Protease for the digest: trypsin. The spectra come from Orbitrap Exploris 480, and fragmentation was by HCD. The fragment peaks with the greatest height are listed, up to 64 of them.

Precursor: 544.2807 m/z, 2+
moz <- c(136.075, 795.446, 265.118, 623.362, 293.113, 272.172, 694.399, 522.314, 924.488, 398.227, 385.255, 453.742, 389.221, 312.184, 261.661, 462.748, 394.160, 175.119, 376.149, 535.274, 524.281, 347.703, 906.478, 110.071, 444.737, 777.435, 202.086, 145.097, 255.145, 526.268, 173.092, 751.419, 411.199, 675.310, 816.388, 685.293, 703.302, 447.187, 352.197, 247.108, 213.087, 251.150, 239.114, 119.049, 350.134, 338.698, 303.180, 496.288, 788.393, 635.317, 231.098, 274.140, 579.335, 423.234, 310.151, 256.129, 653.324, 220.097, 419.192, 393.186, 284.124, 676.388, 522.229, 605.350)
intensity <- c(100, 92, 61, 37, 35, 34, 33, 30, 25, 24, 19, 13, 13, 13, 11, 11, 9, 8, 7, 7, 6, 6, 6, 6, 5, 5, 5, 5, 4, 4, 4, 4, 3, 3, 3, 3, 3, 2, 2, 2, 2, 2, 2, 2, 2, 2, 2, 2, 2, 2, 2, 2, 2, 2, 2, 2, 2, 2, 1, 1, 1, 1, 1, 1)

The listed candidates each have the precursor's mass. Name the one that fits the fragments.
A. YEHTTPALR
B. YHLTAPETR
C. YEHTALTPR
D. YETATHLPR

The peptide is YETATHLPR (D). Looking at matched b and y ions, we get 6 for A, 3 for B, 8 for C and 17 for D.

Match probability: 99%
Fragment assignments:
imm H 110.071
imm Y 136.075
int. TA-CO 145.097
int. TA 173.092
y1 175.119
int. ET-H2O 213.087
int. ET 231.098
int. TH 239.114
int. HL 251.150
y2-NH3 255.145
int. TAT-H2O 256.129
y4^2+ 261.661
a2 265.118
y2 272.172
int. TAT 274.140
b2 293.113
y5-H2O^2+ 303.180
int. ATH 310.151
y5^2+ 312.184
y6-H2O^2+ 338.698
y6^2+ 347.703
int. THL 352.197
b3-H2O 376.149
y3 385.255
y7-H2O^2+ 389.221
b3 394.160
y7^2+ 398.227
int. TATH 411.199
int. ATHL 423.234
b4-H2O 447.187
y8-H2O^2+ 453.742
y8^2+ 462.748
y4 522.314
precursor-H2O^2+ 535.274
y5-H2O 605.350
y5 623.362
a6 675.310
y6-H2O 676.388
b6-H2O 685.293
y6 694.399
b6 703.302
y7-H2O 777.435
a7 788.393
y7 795.446
b7 816.388
y8-H2O 906.478
y8 924.488